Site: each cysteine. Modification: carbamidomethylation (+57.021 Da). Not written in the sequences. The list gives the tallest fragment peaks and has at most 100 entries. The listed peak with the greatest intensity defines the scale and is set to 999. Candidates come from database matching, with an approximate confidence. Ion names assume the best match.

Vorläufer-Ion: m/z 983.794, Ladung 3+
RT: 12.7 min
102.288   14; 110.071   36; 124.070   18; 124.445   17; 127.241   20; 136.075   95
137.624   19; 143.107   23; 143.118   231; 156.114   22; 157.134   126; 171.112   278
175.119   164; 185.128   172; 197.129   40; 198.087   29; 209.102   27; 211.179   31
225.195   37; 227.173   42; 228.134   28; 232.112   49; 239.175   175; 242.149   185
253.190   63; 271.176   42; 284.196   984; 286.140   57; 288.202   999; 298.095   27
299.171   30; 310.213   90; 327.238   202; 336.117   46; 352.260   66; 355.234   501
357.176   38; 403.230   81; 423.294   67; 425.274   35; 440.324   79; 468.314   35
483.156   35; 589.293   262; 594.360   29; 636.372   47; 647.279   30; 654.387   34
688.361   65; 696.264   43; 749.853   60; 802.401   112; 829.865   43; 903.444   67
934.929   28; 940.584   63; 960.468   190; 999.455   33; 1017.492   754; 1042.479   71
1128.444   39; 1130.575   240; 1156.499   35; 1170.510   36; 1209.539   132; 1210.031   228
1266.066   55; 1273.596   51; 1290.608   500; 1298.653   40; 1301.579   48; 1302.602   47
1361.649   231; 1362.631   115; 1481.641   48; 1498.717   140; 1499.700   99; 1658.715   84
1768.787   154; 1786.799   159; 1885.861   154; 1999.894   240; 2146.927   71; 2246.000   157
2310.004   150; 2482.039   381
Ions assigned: 110.071 -> H immonium; 136.075 -> Y immonium; 143.118 -> a2+; 157.134 -> int LA-CO; 171.112 -> b2+; 175.119 -> y1+; 185.128 -> int LA; 209.102 -> int HA; 227.173 -> int LL; 228.134 -> int VQ; 242.149 -> int ALG; 271.176 -> y2-NH3+; 284.196 -> b3+; 286.140 -> y5-H2O++; 288.202 -> y2+; 298.095 -> int CH; 327.238 -> a4+; 336.117 -> int GDY; 355.234 -> b4+; 357.176 -> int ALGD; 403.230 -> y3+; 440.324 -> a5+; 468.314 -> b5+; 483.156 -> int GDYM(+15.99); 589.293 -> y5+; 688.361 -> y6+; 749.853 -> y14++; 802.401 -> y7+; 829.865 -> y15++; 903.444 -> y8+; 934.929 -> y17-NH3++; 960.468 -> y9+; 1017.492 -> y10+; 1130.575 -> y11+; 1209.539 -> b23++; 1210.031 -> b23++ isotope; 1273.596 -> y12-NH3+; 1290.608 -> y12+; 1361.649 -> y13+; 1498.717 -> y14+; 1658.715 -> y15+; 1768.787 -> y16-H2O+; 1786.799 -> y16+; 1885.861 -> y17+; 1999.894 -> y18+; 2146.927 -> y19+; 2246.000 -> y20-CH4SO+; 2310.004 -> y20+; 2482.039 -> y22+
Candidates, best first:
1. GLLALGDYM(+15.99)NVQCHACIGGTNVGEDIR (prob. 0.99)
PTMs: oxidation on M9 | Chemical formula: C122H197N37O42S3 | Intensity explained: 84% | Cleavages seen: 24 of 26 | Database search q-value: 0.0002 | Order not shown by the fragments: G1-L2, G6-D7

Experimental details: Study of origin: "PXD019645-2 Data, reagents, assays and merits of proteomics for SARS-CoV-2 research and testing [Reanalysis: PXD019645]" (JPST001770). Proteins were subjected to digestion with trypsin. Spectra were acquired on Orbitrap Fusion Lumos.